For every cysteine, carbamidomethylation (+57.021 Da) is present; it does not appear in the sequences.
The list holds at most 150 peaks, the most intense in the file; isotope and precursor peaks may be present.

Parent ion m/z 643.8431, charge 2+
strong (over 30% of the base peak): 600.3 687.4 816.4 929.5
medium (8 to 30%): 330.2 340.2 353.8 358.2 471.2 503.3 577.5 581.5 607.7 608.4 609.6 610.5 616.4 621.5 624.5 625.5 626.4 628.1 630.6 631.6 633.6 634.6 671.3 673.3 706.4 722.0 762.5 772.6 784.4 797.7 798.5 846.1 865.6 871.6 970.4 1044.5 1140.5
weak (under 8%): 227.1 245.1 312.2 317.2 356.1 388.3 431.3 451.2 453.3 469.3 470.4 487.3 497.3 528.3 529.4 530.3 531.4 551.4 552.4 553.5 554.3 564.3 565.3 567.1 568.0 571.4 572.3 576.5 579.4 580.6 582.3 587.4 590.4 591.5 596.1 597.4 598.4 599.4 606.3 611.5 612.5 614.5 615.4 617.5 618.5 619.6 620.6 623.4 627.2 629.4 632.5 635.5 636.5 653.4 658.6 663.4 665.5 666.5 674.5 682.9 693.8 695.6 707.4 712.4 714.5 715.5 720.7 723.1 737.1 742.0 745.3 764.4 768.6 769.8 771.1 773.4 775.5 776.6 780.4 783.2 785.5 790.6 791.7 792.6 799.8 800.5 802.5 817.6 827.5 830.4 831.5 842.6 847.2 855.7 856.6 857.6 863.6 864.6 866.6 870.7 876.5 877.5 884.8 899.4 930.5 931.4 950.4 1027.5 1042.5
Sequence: [Acetyl]-DSILEAIDAGIK [85%]
Modifications: acetylation on the N-terminus; Chemical formula: C56H95N13O21; Theoretical neutral mass: 1285.6765 Da; Matched intensity: 37%; Cleavages seen: 10 of 11
Ion assignments:
mz,ion
227.1,b2-H2O
245.1,b2
317.2,y3
330.2,a3
340.2,b3-H2O
358.2,b3
388.3,y4
453.3,b4-H2O
471.2,b4
503.3,y5
599.4,y6-NH3
600.3,b5
616.4,y6
617.5,y6 isotope
671.3,b6
687.4,y7
784.4,b7
785.5,b7 isotope
816.4,y8
817.6,y8 isotope
899.4,b8
929.5,y9
930.5,y9 isotope
970.4,b9
1027.5,b10
1140.5,b11

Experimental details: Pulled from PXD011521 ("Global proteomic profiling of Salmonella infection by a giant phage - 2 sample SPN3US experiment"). The digest was prepared with trypsin. Data acquired on LTQ Orbitrap Velos. Low-resolution MS/MS; allow 0.5 m/z on fragment masses.